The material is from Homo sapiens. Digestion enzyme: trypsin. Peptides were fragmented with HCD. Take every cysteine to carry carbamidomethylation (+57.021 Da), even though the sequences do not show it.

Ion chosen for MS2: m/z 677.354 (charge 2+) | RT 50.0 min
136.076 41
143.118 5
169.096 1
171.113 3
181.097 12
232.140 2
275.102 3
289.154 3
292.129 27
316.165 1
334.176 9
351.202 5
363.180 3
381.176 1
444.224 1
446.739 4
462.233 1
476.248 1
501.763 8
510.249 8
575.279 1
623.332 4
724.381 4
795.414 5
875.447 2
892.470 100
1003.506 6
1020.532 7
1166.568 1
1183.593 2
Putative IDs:
1) GLYQPATIFMGR, almost certain
Modifications: none
Intensity explained: 90%
Bonds covered: 9 of 11
Observed mass: 1352.693 Da
Order not fixed by the main ion series: G1-L2, G11-R12
Peak labels:
136.076: imm Y
143.118: a2
169.096: int(PA)
171.113: b2
232.140: y2
292.129: int(YQ)
316.165: b3-H2O
334.176: b3
363.180: y3
444.224: b4-H2O
446.739: y8^2
462.233: b4
501.763: y9-H2O^2
510.249: y4
623.332: y5
724.381: y6
795.414: y7
875.447: y8-NH3
892.470: y8
1003.506: y9-NH3
1020.532: y9
1166.568: y10-NH3
1183.593: y10